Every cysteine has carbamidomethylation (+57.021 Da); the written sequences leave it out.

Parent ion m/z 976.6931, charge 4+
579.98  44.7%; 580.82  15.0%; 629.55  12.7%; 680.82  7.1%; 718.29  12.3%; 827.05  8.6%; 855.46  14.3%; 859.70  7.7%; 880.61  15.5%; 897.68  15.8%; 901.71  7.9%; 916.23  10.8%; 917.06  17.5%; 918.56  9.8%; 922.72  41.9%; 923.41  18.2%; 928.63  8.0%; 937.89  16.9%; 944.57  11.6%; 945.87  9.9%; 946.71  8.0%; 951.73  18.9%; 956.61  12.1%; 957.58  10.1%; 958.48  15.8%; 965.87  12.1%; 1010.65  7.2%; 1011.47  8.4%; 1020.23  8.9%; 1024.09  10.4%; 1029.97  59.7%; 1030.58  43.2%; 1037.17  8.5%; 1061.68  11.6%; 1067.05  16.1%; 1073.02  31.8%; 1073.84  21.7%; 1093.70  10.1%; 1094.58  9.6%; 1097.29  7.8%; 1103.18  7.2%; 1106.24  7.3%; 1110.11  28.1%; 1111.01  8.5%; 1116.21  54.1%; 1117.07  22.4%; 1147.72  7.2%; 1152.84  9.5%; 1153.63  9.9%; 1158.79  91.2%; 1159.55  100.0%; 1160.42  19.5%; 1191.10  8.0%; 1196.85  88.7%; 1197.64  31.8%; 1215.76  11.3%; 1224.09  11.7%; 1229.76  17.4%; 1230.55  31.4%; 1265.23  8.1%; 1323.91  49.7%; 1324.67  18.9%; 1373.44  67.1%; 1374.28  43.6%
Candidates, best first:
#1 SEVLEEEGLSQSHEFYHALTEDDVPDEAENMKPK picked at isotope +1, 70%
#2 SEVLEEEGLSQSHEFYHALTEDDVPDEAEN(deam)MKPK, 5%
#3 SEVLEEEGLSQ(deam)SHEFYHALTEDDVPDEAENMKPK, 5%
Observed mass: 3902.743 Da (M+1 peak)
Matched peaks (top candidate): 1061.68 = y9+; 1158.79 = y10+; 579.98 = y10++; 859.70 = y15++; 951.73 = y17++; 1020.23 = y18++; 827.05 = y21+++; 901.71 = y23+++; 944.57 = y24+++; 1073.02 = y28+++; 1116.21 = y29+++; 1196.85 = y31+++; 1037.17 = b18++; 1093.70 = b19++; 1323.91 = b23++; 1373.44 = b24++; 928.63 = y8-H2O+; 855.46 = b8-H2O+; 916.23 = y16++ or b24+++

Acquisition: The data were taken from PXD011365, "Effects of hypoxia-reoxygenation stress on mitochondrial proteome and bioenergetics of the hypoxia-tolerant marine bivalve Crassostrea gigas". The biological source of the sample is Magallana gigas. Conditions of this sample: material: gill mitochondria; extract: phosphoprotein-enriched mitochondrial proteins. The digest was prepared with trypsin. Fragment tolerance: 0.5 m/z.